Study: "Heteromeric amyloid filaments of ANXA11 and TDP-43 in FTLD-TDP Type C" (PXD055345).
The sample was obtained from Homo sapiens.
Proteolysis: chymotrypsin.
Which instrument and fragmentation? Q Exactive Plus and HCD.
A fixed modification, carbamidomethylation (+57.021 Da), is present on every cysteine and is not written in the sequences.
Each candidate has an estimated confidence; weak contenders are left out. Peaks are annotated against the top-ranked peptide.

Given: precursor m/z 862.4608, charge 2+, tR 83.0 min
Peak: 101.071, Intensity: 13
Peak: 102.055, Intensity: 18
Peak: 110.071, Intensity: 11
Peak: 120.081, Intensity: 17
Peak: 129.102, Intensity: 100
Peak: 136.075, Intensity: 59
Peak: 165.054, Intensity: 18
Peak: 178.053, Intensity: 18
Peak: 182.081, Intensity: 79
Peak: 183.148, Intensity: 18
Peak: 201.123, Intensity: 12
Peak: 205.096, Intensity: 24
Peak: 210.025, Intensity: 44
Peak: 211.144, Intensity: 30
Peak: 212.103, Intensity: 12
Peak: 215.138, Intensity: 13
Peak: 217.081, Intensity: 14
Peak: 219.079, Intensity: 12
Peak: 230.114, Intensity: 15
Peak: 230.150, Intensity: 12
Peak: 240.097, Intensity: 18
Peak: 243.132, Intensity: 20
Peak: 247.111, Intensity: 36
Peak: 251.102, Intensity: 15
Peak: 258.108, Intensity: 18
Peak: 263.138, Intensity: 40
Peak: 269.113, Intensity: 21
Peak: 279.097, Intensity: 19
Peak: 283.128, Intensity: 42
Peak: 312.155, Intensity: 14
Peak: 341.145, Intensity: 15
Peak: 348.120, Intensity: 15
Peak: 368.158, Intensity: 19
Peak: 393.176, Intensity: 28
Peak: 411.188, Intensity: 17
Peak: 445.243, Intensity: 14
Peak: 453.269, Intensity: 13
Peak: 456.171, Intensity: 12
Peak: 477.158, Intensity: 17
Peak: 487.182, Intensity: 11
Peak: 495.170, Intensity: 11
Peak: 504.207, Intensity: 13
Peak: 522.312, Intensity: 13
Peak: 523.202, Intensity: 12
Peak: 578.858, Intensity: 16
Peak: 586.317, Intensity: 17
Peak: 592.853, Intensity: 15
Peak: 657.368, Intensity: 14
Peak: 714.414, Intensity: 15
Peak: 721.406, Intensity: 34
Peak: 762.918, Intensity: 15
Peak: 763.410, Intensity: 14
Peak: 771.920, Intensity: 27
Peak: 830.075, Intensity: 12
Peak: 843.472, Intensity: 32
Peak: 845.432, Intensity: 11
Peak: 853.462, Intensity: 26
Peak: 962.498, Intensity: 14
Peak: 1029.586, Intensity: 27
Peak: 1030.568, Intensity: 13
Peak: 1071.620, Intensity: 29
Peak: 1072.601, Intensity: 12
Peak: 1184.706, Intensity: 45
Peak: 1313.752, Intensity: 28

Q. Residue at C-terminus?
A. Tyrosine, Y.

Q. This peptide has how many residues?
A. 15 residues long.

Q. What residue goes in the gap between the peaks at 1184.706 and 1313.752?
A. The observed gap, 129.046, agrees with the residue mass of glutamate (E), 129.043.

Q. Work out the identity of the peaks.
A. 182.081 -> y1 | 283.128 -> y2 | 411.188 -> y3 | 230.150 -> b2 | 586.317 -> b6 | 714.414 -> b7 | 1071.620 -> b10 | 1184.706 -> b11 | 592.853 -> b11^2+ | 1313.752 -> b12 | 657.368 -> b12^2+ | 721.406 -> b13^2+ | 771.920 -> b14^2+ | 393.176 -> y3-18 | 523.202 -> y4-17 | 845.432 -> y7-18 | 843.472 -> b8-18 | 762.918 -> b14-18^2+ | 763.410 -> b14-17^2+ | 853.462 -> prec-18^2+ | 183.148 -> int. PL-28 | 211.144 -> int. PL | 212.103 -> int. QT-18 | 215.138 -> int. TL | 230.114 -> int. QT | 240.097 -> int. EQ-18 | 243.132 -> int. IE | 258.108 -> int. EQ | 453.269 -> int. PLIE | 101.071 -> imm Q | 102.055 -> imm E | 120.081 -> imm F | 136.075 -> imm Y

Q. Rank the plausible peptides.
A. KTLGGEKFPLIEQTY - 90%

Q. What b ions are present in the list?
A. b2, b6, b7, b10, b11, b12, b13 and b14.

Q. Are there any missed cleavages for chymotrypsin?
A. The sequence shows 2: after L3 and L10.